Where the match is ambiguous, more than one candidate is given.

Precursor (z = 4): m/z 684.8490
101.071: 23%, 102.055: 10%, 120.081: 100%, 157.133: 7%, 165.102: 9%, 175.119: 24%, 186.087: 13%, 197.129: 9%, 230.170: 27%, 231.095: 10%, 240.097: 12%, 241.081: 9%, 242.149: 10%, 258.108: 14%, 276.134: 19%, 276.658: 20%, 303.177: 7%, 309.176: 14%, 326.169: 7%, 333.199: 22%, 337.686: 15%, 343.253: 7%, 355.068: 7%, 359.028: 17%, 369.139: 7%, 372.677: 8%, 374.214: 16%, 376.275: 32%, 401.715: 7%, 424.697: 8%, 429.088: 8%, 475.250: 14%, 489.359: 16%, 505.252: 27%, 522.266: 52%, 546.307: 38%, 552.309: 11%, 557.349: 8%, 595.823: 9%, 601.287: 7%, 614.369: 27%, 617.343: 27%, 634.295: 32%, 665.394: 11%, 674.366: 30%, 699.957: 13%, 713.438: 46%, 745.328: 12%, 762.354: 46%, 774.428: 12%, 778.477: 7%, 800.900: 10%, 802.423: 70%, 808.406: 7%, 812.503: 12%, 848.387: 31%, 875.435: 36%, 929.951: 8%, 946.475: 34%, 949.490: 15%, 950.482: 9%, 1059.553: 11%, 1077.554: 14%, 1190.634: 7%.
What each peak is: 175.119 (y_1 +R), 303.177 (y_2 +Q), 374.214 (y_3 +A), 505.252 (y_4 +M), 634.295 (y_5 +E), 762.354 (y_6 +Q), 875.435 (y_7 +I), 946.475 (y_8 +A), 1059.553 (y_9 +L), 546.307 (b_3 +(tmt)-TTN), 617.343 (b_4 +A), 674.366 (b_5 +G), 802.423 (b_6 +Q), 949.490 (b_7 +F), 1077.554 (b_8 +Q), 1190.634 (b_9 +L), 745.328 (y_6-NH3), 372.677 (y_6-H2O^2), 774.428 (a_6), 186.087 (NA internal), 231.095 (TE internal), 240.097 (EQ-H2O internal), 242.149 (QL internal), 258.108 (EQ internal), 276.134 (QF internal), 101.071 (imm. Q), 102.055 (imm. E), 120.081 (imm. F), 230.170 (cleaved tag)
Match: (tmt)-TTNAGQFQLTEEQLAIQEMAQR, probability 99%
Mods: a TMT 6/10/11-plex tag on the N-terminus; Formula: C113[13C]4H191N32[15N]O40S; Calculated monoisotopic mass: 2735.3751 Da; Mass error: -3.0 ppm; Cleavages seen: 16 of 21; Stretches of unproven order: T1-N3, T10-Q13

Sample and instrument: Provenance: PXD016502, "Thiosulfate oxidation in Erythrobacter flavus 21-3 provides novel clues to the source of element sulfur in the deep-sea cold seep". The origin of the sample is Qipengyuania flava. The peptides result from digestion with trypsin. How were the spectra acquired? On Q Exactive Plus, using HCD.